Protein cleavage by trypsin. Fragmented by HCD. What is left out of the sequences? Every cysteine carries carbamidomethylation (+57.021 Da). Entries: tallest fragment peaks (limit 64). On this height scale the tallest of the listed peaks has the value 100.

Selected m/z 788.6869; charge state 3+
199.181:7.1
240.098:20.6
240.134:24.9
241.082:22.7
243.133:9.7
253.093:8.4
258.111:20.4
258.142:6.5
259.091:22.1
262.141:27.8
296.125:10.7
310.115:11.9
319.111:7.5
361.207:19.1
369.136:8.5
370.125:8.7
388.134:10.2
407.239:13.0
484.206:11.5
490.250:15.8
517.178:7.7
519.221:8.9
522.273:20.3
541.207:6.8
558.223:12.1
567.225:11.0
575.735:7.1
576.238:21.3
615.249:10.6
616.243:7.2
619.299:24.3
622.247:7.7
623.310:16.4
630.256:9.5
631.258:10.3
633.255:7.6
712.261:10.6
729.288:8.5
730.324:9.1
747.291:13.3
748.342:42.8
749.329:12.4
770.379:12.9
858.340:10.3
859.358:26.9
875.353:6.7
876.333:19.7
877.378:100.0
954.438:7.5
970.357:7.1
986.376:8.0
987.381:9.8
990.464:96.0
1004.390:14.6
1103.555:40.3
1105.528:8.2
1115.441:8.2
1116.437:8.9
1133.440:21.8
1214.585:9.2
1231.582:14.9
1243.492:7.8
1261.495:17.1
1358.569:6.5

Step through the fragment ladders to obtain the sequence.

With m/z 788.6869 and charge 3+, the precursor has a neutral mass of 2363.039 Da.

The y ions, taken from the C-terminus, build up from water plus a proton (19.018):
y2 262.141: +243.123 = a gap that may be D + K, or R + S (this step gives no order)
y3 361.207: +99.066 = V
y4 490.250: +129.043 = E
y5 619.299: +129.049 = E
y6 748.342: +129.043 = E
y7 877.378: +129.036 = E
y8 990.464: +113.086 = L/I
y9 1103.555: +113.091 = L/I
Last y ion to whole peptide (MH+): 1260.49 = a stretch that the mass alone does not identify

The b series goes from the N-terminus, and its starting value is a proton (1.007):
b2 258.142: +257.135 = a gap that may be A + W, or E + K, or R + T (this step gives no order)
b(n) 633.255: +375.113 = a stretch that the mass alone does not identify
b(n) 747.291: +114.036 = N
b(n) 876.333: +129.042 = E
b(n) 1004.390: +128.057 = Q
b(n) 1133.440: +129.050 = E
b(n) 1261.495: +128.055 = Q

Sequence with mass gaps: [257.135][375.113]NEQEQLLEEEEV[243.123]. Each L may be isoleucine.

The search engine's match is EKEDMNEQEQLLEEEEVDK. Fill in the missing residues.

EK weighs 257.138, for the gap of 257.135.
EDM weighs 375.110, for the gap of 375.113.
DK weighs 243.122, for the gap of 243.123.
Its calculated mass is 2363.032 Da, and the precursor gives 2363.039.

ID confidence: firm, 99%
Fragment assignments: 240.134 b2-H2O; 241.082 internal EE-H2O; 243.133 internal LE; 258.142 b2; 259.091 internal EE; 262.141 y2; 361.207 y3; 370.125 internal EEE-H2O; 388.134 internal EEE; 484.206 b4-H2O; 490.250 y4; 517.178 internal EEEE; 558.223 b9-H2O²⁺; 567.225 b9²⁺; 615.249 b5-H2O; 619.299 y5; 622.247 b10-H2O²⁺; 631.258 b10²⁺; 633.255 b5; 729.288 b6-H2O; 730.324 y6-H2O; 747.291 b6; 748.342 y6; 858.340 b7-H2O; 859.358 y7-H2O; 876.333 b7; 877.378 y7; 986.376 b8-H2O; 987.381 b8-NH3; 990.464 y8; 1004.390 b8; 1103.555 y9; 1115.441 b9-H2O; 1116.437 b9-NH3; 1133.440 b9; 1214.585 y10-NH3; 1231.582 y10; 1243.492 b10-H2O; 1261.495 b10